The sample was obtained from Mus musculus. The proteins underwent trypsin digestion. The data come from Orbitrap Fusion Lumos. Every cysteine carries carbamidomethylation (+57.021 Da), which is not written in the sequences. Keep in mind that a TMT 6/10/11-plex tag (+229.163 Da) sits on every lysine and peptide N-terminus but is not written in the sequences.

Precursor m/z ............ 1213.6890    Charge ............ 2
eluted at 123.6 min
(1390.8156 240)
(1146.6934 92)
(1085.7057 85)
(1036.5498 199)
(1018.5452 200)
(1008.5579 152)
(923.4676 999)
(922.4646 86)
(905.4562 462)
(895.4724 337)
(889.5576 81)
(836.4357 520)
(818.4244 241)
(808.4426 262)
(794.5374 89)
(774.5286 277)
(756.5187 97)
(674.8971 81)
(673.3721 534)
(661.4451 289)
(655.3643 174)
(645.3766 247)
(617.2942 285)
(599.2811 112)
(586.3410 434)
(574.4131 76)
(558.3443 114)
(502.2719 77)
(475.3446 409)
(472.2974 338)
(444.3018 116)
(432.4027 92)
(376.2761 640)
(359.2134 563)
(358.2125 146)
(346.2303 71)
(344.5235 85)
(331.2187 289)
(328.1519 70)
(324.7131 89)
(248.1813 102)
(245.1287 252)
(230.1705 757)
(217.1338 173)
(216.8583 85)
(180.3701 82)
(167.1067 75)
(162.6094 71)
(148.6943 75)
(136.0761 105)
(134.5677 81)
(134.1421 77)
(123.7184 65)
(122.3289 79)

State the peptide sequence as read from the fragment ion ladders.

Precursor m/z 1213.6890, charge 2+, neutral mass 2425.363 Da.

With water plus a proton (19.018) as the starting point, the y ladder from the C-terminus reads:
y1 376.2761: +357.2583 = K(+229.16)
y2 475.3446: +99.0685 = V
y3 574.4131: +99.0685 = V
y4 661.4451: +87.0320 = S
y5 774.5286: +113.0835 = L/I
y6 889.5576: +115.0290 = D
y ion 1146.6934: +257.1358 = possibly A + W, or R + T
y ion 1390.8156: +244.1222 = possibly F + P, or L/I + M
The last y ion falls 1035.56 short of MH+, which corresponds to unidentified residues

b fragments, read from the N-terminus, starting with one proton (1.007):
b1 359.2134: +358.2061 = E with the terminal +229.16
b2 472.2974: +113.0840 = L/I
b3 586.3410: +114.0436 = N
b4 673.3721: +87.0311 = S
b5 836.4357: +163.0636 = Y
b6 923.4676: +87.0319 = S
b7 1036.5498: +113.0822 = L/I

These singly charged ions give only part of the sequence: ELNSYSL(244.1222 Da)(257.1358 Da)DLSVVK. L = Leu or Ile.

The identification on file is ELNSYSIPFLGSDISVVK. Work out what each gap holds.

Gap 244.1222 -> PF (244.121)
Gap 257.1358 -> LGS (257.138)
Peptide mass: 2425.351 Da (calculated).

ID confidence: very strong
Fragment matches:
923.4676,b6+
230.1705,intact tag
376.2761,y1+
359.2134,b1+
673.3721,b4+
836.4357,b5+
905.4562,b6-H2O+
586.3410,b3+
475.3446,y2+
472.2974,b2+
895.4724,a6+
331.2187,a1+
661.4451,y4+
617.2942,int. PFLGSD
774.5286,y5+
808.4426,a5+
245.1287,int. PF
645.3766,a4+
818.4244,b5-H2O+
1390.8156,y11+
1018.5452,b7-H2O+
1036.5498,b7+
655.3643,b4-H2O+
217.1338,int. PF-CO
1008.5579,a7+
358.2125,int. IPF
444.3018,a2+
558.3443,a3+
136.0761,imm(Y)
756.5187,y5-H2O+
1146.6934,y9+
889.5576,y6+
574.4131,y3+